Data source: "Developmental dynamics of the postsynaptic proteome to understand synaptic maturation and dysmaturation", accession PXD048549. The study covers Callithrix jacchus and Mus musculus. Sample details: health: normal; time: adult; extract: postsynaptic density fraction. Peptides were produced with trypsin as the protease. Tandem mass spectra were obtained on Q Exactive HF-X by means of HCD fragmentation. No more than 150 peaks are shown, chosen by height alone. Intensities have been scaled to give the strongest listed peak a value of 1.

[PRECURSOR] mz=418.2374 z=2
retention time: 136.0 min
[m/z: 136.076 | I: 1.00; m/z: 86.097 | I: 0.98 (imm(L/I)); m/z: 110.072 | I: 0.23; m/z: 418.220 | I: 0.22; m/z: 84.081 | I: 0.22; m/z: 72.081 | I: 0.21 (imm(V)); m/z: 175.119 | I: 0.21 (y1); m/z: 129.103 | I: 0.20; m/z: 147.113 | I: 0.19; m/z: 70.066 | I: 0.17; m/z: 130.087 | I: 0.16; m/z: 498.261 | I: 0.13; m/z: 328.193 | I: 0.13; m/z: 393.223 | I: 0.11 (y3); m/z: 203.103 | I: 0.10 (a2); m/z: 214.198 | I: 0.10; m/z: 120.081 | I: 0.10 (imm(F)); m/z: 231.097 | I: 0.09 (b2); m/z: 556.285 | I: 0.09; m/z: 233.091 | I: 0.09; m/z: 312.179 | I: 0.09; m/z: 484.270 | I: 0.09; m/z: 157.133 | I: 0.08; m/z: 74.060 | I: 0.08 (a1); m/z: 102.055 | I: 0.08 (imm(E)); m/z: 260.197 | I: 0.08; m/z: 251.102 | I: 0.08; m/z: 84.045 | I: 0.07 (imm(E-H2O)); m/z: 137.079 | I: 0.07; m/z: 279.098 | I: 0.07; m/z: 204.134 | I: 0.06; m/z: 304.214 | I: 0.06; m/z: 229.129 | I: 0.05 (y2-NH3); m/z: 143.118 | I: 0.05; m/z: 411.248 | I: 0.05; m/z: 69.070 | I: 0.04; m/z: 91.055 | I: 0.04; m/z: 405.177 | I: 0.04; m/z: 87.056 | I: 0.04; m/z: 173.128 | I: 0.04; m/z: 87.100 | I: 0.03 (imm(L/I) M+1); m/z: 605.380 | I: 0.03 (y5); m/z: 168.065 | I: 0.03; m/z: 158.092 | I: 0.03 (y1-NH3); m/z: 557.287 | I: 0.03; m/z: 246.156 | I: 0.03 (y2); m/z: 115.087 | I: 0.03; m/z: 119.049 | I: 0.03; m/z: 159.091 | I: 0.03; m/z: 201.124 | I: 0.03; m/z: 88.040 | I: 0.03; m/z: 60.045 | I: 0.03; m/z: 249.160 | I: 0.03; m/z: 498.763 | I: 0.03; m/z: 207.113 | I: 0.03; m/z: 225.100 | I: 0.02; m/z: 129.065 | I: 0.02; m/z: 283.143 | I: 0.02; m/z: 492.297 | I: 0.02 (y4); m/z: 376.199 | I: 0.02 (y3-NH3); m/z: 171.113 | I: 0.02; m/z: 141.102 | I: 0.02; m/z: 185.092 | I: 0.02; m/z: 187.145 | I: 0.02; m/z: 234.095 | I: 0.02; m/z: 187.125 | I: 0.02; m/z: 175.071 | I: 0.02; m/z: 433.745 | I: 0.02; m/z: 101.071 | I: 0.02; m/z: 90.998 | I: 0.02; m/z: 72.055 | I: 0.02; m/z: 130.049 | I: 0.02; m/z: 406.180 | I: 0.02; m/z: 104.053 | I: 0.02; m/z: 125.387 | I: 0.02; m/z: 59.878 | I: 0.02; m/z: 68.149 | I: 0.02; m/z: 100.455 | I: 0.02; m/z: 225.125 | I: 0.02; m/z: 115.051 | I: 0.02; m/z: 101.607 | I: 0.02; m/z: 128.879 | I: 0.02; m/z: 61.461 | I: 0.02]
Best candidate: TEIVFAR, 65%
Observed mass: 834.460 Da